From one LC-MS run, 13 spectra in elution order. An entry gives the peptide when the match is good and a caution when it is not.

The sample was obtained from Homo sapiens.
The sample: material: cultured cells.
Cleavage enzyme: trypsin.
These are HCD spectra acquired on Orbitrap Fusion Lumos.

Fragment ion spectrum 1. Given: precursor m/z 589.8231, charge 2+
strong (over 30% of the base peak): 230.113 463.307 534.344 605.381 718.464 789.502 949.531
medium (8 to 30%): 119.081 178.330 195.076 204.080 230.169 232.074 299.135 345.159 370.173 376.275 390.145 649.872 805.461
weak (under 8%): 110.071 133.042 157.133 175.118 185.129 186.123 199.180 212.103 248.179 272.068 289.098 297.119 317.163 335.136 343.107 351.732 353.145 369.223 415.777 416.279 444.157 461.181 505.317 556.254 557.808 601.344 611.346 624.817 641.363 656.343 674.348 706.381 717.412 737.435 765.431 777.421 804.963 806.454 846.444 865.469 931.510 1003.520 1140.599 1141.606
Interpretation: TQC[Carbamidomethyl]ALAASK[TMT6plex]
Confidence: 0.99
Assignments:
133.042,C(cam) immonium
157.133,int(AL-CO)
185.129,int(AL)
204.080,int(C[Carbamidomethyl]A-CO)
212.103,b2-H2O
230.113,b2
230.169,intact tag
232.074,int(C[Carbamidomethyl]A)
289.098,int(QC[Carbamidomethyl])
345.159,int(C[Carbamidomethyl]AL)
376.275,y1
390.145,b3
444.157,b4-NH3
461.181,b4
463.307,y2
534.344,y3
556.254,b5-H2O
605.381,y4
718.464,y5
789.502,y6
949.531,y7

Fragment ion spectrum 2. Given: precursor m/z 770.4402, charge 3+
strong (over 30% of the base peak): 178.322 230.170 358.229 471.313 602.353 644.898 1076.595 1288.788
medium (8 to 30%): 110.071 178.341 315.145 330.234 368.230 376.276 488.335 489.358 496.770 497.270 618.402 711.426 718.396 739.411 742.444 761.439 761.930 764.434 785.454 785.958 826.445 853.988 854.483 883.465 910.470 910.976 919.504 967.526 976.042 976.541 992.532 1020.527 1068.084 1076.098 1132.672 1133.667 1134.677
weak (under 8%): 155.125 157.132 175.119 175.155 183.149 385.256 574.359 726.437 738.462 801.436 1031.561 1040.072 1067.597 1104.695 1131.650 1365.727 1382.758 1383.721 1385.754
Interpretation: [TMT6plex]-QLMHSGHPSEK[TMT6plex]EIK[TMT6plex] as its M+1 isotope
Confidence: 0.99
Assignments:
110.071,H immonium
230.170,intact tag
330.234,a1
358.229,b1
376.276,y1
471.313,b2
488.335,y4++
489.358,y2
574.359,a3
602.353,b3
618.402,y3
644.898,y7++
739.411,b4
764.434,prec-NH3+++
785.454,y10++
785.958,y10++ M+1
826.445,b5
853.988,y11++
854.483,y11++ M+1
883.465,b6
919.504,y12++
967.526,y13-NH3++
976.042,y13++
976.541,y13++ M+1
992.532,a7
1020.527,b7
1104.695,y5
1288.788,y7

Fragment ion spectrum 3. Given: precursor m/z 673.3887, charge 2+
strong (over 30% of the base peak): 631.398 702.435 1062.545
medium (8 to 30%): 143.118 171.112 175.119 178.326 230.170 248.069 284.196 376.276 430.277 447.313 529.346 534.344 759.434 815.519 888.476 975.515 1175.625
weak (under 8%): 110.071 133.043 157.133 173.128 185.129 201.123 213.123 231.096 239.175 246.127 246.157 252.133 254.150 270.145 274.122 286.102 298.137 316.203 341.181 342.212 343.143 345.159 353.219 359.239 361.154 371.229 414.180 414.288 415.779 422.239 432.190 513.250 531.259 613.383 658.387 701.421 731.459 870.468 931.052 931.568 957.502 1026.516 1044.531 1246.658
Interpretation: AVLSC[Carbamidomethyl]IAPSAK[TMT6plex]
Confidence: 0.99
Assignments:
133.043,C(cam) immonium
143.118,a2
157.133,int(IA-CO)
171.112,b2
173.128,int(LS-CO)
185.129,int(IA)
201.123,int(LS)
230.170,intact tag
246.127,int(C[Carbamidomethyl]I-CO)
248.069,int(SC[Carbamidomethyl])
274.122,int(C[Carbamidomethyl]I)
284.196,b3
343.143,int(LSC[Carbamidomethyl]-H2O)
345.159,int(C[Carbamidomethyl]IA)
353.219,b4-H2O
361.154,int(LSC[Carbamidomethyl])
371.229,b4
376.276,y1
432.190,int(SC[Carbamidomethyl]IA)
447.313,y2
513.250,b5-H2O
531.259,b5
534.344,y3
613.383,y4-H2O
631.398,y4
702.435,y5
815.519,y6

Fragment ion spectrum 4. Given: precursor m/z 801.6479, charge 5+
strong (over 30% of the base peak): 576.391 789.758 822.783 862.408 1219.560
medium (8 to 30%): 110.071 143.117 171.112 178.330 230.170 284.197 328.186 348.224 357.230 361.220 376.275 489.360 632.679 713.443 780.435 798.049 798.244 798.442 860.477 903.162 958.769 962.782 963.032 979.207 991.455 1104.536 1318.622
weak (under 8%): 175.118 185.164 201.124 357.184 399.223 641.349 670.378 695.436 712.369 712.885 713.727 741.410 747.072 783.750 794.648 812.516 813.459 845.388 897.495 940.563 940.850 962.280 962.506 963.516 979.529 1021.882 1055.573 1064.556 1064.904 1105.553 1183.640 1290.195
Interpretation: [TMT6plex]-ASSSGSASK[TMT6plex]SDK[TMT6plex]DLETQVIQLNEQVHSLK[TMT6plex] as its M+1 isotope
Confidence: 0.98
Assignments:
110.071,H immonium
230.170,intact tag
348.224,y4-H2O++
357.230,y4++
376.275,y1
489.360,y2
576.391,y3
632.679,b13+++
670.378,b14+++
695.436,y4-H2O
712.369,b11++
713.443,y4
741.410,y28^5
747.072,b16+++
789.758,b17+++
798.049,prec-NH3^5
798.244,prec-NH3^5 M+1
798.442,prec-NH3^5 M+2
812.516,y5
822.783,b18+++
860.477,b19+++
903.162,b20+++
940.563,y6
940.850,b21+++
1021.882,b23+++
1064.556,b24+++
1183.640,y8
1290.195,b19++

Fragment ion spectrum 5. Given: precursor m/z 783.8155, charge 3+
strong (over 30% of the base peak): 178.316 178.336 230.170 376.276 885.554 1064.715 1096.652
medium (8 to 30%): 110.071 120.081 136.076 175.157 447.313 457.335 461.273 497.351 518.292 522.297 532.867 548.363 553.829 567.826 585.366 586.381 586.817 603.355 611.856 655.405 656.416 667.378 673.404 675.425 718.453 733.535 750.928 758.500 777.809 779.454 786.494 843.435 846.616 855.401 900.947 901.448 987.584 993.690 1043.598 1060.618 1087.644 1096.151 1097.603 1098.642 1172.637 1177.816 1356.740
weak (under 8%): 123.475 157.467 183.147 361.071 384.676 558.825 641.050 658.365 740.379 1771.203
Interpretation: K[TMT6plex]VESLQEEIAFLK[TMT6plex]K[TMT6plex]
Confidence: 0.95
Assignments:
120.081,F immonium
230.170,intact tag
376.276,y1
457.335,b2
497.351,y4++
522.297,b7++
532.867,y5++
586.381,b3
586.817,b8++
655.405,b4-H2O
673.404,b4
718.453,y8++
733.535,y2
758.500,a5
777.809,prec-H2O+++
786.494,b5
846.616,y3
987.584,b13++
993.690,y4
1043.598,b7
1064.715,y5
1172.637,b8
1177.816,y6
1356.740,b10

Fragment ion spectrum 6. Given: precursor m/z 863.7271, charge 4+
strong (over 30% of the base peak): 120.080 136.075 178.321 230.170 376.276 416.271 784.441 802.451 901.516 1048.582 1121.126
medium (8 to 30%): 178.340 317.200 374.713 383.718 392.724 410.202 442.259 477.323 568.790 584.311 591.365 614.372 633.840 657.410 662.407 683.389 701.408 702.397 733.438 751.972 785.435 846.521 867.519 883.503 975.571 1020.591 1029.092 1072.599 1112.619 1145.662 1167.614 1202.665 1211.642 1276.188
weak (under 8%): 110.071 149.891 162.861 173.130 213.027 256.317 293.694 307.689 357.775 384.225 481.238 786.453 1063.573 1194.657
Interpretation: [TMT6plex]-SVPTSTVFYPSD[Dehydrated]GVATEK[TMT6plex]AVELAANTK[TMT6plex]
Confidence: 0.45
Other contenders: [TMT6plex]-SVPTSTVFYPSDGVAT[Dehydrated]EK[TMT6plex]AVELAANTK[TMT6plex] (prob. 0.20); [TMT6plex]-SVPTSTVFYPSDGVATE[Dehydrated]K[TMT6plex]AVELAANTK[TMT6plex] (prob. 0.10); [TMT6plex]-SVPTSTVFYPS[Dehydrated]DGVATEK[TMT6plex]AVELAANTK[TMT6plex] (prob. 0.10)
Same sequence; the site is what is uncertain.
Assignments under the best match:
120.080,F immonium
136.075,Y immonium
230.170,intact tag
317.200,b1
376.276,y1
416.271,b2
477.323,y2
591.365,y3
614.372,b4
657.410,int(EK[TMT6plex]AV)
662.407,y4
683.389,b5-H2O
701.408,b5
733.438,y5
751.972,y10++
784.441,b6-H2O
802.451,b6
846.521,y6
883.503,b7-H2O
901.516,b7
975.571,y7
1020.591,a8
1029.092,y16++
1048.582,b8
1072.599,y17++
1112.619,y18-NH3++
1121.126,y18++
1145.662,y9
1202.665,y19++
1211.642,b9
1276.188,y20++

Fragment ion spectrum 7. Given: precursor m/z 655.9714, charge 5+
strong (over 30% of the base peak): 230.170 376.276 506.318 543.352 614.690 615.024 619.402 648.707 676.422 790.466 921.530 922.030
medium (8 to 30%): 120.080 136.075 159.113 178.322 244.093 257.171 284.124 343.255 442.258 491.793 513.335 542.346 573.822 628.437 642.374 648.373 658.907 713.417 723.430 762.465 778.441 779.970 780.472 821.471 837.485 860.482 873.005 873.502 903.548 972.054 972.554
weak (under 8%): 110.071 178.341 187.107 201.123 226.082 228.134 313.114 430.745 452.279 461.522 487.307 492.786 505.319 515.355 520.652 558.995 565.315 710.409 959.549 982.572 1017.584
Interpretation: [TMT6plex]-LYIGNLNESVTPADLEK[TMT6plex]VFAEHK[TMT6plex] as its M+1 isotope
Confidence: 0.99
Assignments:
110.071,H immonium
120.080,F immonium
136.075,Y immonium
159.113,int(SV-CO)
187.107,int(SV)
201.123,int(VT)
226.082,int(NE-H2O)
228.134,int(NL)
230.170,intact tag
244.093,int(NE)
257.171,y2++
284.124,int(PAD)
343.255,b1
376.276,y1
430.745,y5++
487.307,int(EK[TMT6plex])
506.318,b2
513.335,y2
614.690,y12+++
615.024,y12+++ M+1
619.402,b3
642.374,y3
648.373,y13+++
648.707,y13+++ M+1
658.907,y7++
676.422,b4
710.409,y15+++
713.417,y4
723.430,y8++
779.970,y9++
780.472,y9++ M+1
790.466,b5
837.485,y10++
860.482,y5
873.005,y11++
873.502,y11++ M+1
903.548,b6
921.530,y12++
922.030,y12++ M+1
959.549,y6
972.054,y13++
972.554,y13++ M+1
1017.584,b7

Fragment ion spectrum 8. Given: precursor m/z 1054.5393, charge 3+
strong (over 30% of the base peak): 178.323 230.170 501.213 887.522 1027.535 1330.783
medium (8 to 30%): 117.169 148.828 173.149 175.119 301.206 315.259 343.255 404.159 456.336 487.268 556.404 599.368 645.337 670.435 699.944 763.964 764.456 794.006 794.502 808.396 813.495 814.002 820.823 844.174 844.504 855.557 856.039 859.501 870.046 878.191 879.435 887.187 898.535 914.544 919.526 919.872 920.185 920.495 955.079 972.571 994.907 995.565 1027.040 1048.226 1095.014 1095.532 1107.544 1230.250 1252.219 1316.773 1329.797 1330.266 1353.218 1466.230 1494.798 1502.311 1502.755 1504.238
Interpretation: [TMT6plex]-AGEGTYALDSESC[Carbamidomethyl]MEK[TMT6plex]LAALSASLAR as its M+2 isotope
Confidence: 0.90
Assignments:
175.119,y1
230.170,intact tag
301.206,b1
487.268,b3
645.337,b5
808.396,b6
859.501,y9
879.435,b7
972.571,y10
1027.040,y17++
1027.535,y17++ M+1
1107.544,b9

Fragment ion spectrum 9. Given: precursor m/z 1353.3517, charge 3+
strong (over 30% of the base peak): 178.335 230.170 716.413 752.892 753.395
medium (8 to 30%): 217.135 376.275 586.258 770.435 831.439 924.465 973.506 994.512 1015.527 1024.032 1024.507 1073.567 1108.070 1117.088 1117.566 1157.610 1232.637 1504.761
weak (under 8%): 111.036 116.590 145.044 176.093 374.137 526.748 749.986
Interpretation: [TMT6plex]-YC[Carbamidomethyl]VRPNSGIIDPGSTVTVSVMLQPFDYDPNEK[TMT6plex] as its M+1 isotope
Confidence: 0.90
Assignments:
230.170,intact tag
376.275,y1
716.413,y4
752.892,b11++
753.395,b11++ M+1
831.439,y5
973.506,b16++
994.512,y6
1015.527,b17-NH3++
1024.032,b17++
1073.567,b18++
1108.070,b19-H2O++
1117.088,b19++
1157.610,b20-H2O++
1504.761,b11

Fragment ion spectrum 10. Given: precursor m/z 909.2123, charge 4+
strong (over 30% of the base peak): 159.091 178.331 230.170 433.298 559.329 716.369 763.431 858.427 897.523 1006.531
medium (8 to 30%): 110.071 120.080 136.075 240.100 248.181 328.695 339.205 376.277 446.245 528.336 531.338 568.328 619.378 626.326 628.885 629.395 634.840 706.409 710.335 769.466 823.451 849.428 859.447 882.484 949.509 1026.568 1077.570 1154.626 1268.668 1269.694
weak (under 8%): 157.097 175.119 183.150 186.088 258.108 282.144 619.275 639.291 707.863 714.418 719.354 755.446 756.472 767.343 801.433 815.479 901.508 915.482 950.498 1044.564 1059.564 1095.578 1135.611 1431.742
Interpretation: [TMT6plex]-SEIPLQEQNYLAVDSPPSGGGWAGWGSWGK[TMT6plex] as its M+2 isotope
Confidence: 0.99
Assignments:
136.075,Y immonium
159.091,W immonium
230.170,intact tag
240.100,int(QE-H2O)
258.108,int(QE)
282.144,int(SPP)
339.205,int(PLQ)
376.277,y1
433.298,y2
446.245,b2
531.338,a3
559.329,b3
619.378,y3
706.409,y4
763.431,y5
769.466,b5
849.428,y15-H2O++
858.427,y15++
897.523,b6
949.509,y6
1006.531,y7
1026.568,b7
1059.564,y8-H2O
1077.570,y8
1154.626,b8
1268.668,b9
1431.742,b10

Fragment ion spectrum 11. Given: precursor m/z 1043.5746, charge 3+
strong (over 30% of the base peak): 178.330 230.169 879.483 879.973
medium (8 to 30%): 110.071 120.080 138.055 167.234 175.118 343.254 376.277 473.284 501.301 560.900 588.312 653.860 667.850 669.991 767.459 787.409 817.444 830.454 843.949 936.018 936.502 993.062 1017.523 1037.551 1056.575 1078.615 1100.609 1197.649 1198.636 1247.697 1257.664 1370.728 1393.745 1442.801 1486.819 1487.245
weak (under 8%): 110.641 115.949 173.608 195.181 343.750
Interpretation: [TMT6plex]-LNQEGSDNEK[TMT6plex]IALLQSLLDDANLR as its M+1 isotope
Confidence: 0.85
Assignments:
175.118,y1
230.169,intact tag
343.254,b1
473.284,y4
588.312,y5
787.409,b10++
843.949,b11++
879.483,b12++
936.018,b13++
1037.551,prec-NH3+++
1056.575,b15++
1198.636,y20-H2O++
1257.664,y11

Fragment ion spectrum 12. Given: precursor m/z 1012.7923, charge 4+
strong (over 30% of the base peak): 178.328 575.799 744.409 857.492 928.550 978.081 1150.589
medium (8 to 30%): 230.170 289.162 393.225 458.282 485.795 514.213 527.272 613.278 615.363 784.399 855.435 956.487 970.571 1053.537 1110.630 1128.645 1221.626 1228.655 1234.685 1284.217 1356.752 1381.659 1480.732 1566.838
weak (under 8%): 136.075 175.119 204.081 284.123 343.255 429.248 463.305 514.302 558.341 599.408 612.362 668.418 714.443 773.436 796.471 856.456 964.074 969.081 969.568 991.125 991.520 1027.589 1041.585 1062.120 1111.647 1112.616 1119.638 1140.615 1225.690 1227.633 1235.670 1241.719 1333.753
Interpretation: [TMT6plex]-QSLGELIGTLN[Deamidated]AAK[TMT6plex]VPADTEVVC[Carbamidomethyl]APPTAYIDFAR as its M+1 isotope
Confidence: 0.90
Assignments:
136.075,Y immonium
175.119,y1
230.170,intact tag
284.123,int(PAD)
393.225,y3
514.213,int(PADTE)
527.272,y9++
558.341,b3
575.799,y10++
599.408,int(AAK[TMT6plex]V)
613.278,int(PADTEV)
615.363,b4
744.409,b5
784.399,y6
855.435,y7
857.492,b6
928.550,b14++
956.487,y8
969.081,b15-H2O++
969.568,b15-NH3++
970.571,b7
978.081,b15++
1027.589,b8
1053.537,y9
1062.120,b17++
1110.630,b9-H2O
1119.638,b18++
1128.645,b9
1150.589,y10
1221.626,y11
1225.690,b20-H2O++
1234.685,b20++
1241.719,b10
1284.217,b21++
1333.753,b22++
1356.752,b11
1381.659,y12
1480.732,y13

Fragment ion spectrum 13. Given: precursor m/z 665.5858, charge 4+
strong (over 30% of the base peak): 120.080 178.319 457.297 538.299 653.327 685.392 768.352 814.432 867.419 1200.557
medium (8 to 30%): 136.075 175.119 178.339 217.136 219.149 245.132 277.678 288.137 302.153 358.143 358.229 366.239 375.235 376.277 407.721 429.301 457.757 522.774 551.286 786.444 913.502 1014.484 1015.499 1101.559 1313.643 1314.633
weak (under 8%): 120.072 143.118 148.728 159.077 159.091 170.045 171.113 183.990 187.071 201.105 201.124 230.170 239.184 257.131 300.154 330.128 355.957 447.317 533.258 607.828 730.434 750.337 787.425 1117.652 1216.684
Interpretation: [TMT6plex]-AGVPMEVMGLMLGEFVDDYTVR as its M+1 isotope
Confidence: 0.99
Assignments:
120.080,F immonium
136.075,Y immonium
143.118,int(GL-CO)
159.077,int(GE-CO)
171.113,int(GL)
175.119,y1
187.071,int(GE)
201.124,int(TV)
217.136,int(LM-CO)
230.170,intact tag
245.132,int(LM)
288.137,int(VMG)
300.154,int(LGE)
302.153,int(MGL)
330.128,int(VDD)
358.143,int(PME)
358.229,b2
375.235,y3
429.301,a3
457.297,b3
538.299,y4
653.327,y5
685.392,b5
750.337,y6-H2O
768.352,y6
786.444,a6
814.432,b6
867.419,y7
913.502,b7
1014.484,y8
1101.559,b9
1200.557,y10
1313.643,y11